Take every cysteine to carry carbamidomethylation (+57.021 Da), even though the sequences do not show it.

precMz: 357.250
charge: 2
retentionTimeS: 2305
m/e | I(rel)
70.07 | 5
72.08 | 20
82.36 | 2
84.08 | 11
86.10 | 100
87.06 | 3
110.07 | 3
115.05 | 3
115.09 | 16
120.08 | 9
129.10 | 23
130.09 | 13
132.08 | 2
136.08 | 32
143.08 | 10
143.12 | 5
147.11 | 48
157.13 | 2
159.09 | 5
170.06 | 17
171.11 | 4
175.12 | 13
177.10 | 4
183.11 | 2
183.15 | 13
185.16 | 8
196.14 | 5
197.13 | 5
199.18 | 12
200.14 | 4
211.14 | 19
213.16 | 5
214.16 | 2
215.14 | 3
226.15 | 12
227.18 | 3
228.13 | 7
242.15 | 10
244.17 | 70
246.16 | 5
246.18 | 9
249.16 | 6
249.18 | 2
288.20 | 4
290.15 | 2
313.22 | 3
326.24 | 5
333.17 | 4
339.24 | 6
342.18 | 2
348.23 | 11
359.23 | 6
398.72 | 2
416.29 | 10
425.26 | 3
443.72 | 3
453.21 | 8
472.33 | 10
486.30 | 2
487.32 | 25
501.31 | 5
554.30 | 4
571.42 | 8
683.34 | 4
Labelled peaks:
147.11,y1 +K
246.18,y2 +V
571.42,y5 +VLL
143.08,b2 +AA
242.15,b3 +V
129.10,y1-H2O
130.09,y1-NH3
115.09,a2
214.16,a3
326.24,internal VLL
72.08,imm. V
84.08,imm. K-NH3
86.10,imm. L/I
Top candidate: AAVLLVK 35% / AAVIIVK 35% / other 30%
Mass alone cannot separate the I and L versions.

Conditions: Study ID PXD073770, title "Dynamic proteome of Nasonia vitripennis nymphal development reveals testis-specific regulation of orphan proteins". The sample material stems from Nasonia vitripennis. The sample was digested using trypsin. MS/MS acquired on Q Exactive HF.